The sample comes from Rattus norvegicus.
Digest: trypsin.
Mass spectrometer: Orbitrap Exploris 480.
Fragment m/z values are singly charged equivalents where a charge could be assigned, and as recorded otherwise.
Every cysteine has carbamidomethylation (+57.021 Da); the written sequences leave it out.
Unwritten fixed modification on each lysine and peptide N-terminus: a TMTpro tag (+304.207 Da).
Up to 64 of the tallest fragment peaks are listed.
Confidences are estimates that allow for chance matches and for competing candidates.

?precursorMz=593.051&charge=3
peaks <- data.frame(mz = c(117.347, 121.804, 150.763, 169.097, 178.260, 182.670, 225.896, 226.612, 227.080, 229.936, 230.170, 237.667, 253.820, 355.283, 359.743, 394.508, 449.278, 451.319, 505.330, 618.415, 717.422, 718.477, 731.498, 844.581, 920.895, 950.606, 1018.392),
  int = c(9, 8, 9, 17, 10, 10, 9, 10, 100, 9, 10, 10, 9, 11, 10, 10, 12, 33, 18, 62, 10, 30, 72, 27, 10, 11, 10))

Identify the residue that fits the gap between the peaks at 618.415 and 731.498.
Measured gap 113.083 versus residue mass 113.084: a match to leucine or isoleucine (L/I).

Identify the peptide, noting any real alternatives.
* VTLLLQSPAVK	very strong, 99%

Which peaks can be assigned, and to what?
451.319 y1, 718.477 y4, 359.743 y4^2, 505.330 b2, 618.415 b3, 731.498 b4, 844.581 b5, 169.097 PA internal